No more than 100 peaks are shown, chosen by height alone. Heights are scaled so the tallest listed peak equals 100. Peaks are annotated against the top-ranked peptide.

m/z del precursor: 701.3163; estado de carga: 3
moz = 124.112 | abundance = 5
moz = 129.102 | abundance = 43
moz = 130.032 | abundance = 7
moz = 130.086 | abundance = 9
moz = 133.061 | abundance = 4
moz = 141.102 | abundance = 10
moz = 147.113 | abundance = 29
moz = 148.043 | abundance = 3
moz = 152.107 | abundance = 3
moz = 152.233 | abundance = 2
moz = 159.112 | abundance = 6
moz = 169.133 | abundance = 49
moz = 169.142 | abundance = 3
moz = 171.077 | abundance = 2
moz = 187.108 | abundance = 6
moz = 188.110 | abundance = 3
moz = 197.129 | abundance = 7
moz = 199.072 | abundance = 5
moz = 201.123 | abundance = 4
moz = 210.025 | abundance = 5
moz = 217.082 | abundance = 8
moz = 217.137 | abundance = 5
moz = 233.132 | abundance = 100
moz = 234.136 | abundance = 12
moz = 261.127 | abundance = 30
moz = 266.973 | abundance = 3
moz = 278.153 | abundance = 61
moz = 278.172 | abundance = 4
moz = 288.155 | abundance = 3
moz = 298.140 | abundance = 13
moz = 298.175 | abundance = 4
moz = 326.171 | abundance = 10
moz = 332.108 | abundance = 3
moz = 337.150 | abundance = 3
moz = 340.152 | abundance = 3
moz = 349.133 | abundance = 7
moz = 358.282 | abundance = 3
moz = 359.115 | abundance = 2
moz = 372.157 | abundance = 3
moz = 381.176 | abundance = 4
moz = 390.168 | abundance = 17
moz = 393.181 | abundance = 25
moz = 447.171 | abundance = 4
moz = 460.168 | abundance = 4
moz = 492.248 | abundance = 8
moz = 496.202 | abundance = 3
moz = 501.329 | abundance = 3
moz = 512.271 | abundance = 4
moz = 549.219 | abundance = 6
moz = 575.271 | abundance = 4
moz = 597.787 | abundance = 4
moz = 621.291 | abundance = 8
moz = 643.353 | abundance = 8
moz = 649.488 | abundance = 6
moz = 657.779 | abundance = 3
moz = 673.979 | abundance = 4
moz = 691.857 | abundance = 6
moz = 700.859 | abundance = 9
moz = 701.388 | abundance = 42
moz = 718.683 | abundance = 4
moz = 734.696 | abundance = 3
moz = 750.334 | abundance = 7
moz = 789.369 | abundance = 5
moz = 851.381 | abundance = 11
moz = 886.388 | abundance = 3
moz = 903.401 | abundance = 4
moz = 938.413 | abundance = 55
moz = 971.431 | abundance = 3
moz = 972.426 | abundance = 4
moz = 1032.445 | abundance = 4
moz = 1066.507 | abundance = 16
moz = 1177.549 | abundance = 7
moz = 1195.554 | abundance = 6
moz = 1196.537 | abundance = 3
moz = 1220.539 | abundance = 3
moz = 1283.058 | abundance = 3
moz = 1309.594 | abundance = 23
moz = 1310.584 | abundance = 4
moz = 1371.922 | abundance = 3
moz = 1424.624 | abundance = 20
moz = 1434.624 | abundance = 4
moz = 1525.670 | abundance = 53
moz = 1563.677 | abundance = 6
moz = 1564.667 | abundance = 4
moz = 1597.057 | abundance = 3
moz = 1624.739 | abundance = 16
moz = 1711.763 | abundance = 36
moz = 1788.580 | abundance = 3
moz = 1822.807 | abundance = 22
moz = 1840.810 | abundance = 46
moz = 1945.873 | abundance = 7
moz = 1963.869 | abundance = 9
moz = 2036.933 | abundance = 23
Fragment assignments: 147.113 (y1 +K), 278.153 (y2 +M), 393.181 (y3 +D), 492.248 (y4 +V), 621.291 (y5 +E), 750.334 (y6 +E), 851.381 (y7 +T), 938.413 (y8 +S), 1066.507 (y9 +K), 597.787 (y10^2 +Q), 1309.594 (y11 +N(+0.98)), 1424.624 (y12 +D), 1525.670 (y13 +T), 1624.739 (y14 +V), 1711.763 (y15 +S), 1840.810 (y16 +E), 261.127 (b2 +M(+15.99)I), 390.168 (b3 +E), 129.102 (y1-H2O), 130.086 (y1-NH3), 1177.549 (y10-NH3), 1822.807 (y16-H2O), 197.129 (b2-CH4SO), 326.171 (b3-CH4SO), 372.157 (b3-H2O), 512.271 (b5-CH4SO), 971.431 (b9-CH4SO), 233.132 (a2), 159.112 (SV-CO internal), 187.108 (SV internal), 199.072 (ES-H2O internal), 201.123 (VT internal), 217.082 (ES internal), 288.155 (SVT internal), 332.108 (TDN(+0.98) internal), 447.171 (STEE internal), 460.168 (TDN(+0.98)Q internal), 234.136 (a2 M+1), 972.426 (b9-CH4SO M+1)
Candidate: M(+15.99)IESVTDN(+0.98)QKSTEEVDMK picked at isotope +1
Confidence: 0.75
Also possible: M(+15.99)IESVTDNQ(+0.98)KSTEEVDMK picked at isotope +1 (0.15)
Protein: Ubiquitin carboxyl-terminal hydrolase 16 (USP16, Q9Y5T5); Observed mass: 2100.927 Da (M+1 peak)

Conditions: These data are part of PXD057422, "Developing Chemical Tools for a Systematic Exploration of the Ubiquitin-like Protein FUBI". The biological material was derived from Homo sapiens. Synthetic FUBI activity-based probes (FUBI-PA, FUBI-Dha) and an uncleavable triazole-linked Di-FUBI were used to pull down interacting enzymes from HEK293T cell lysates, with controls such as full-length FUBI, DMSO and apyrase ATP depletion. Conditions of this sample: strain: HEK293T; material: cell lysate pulldown; extract: neutravidin affinity pulldown. The protease here was trypsin. MS used: Orbitrap Exploris 480. Fragments with a clear isotope pattern were recalculated as singly charged ions.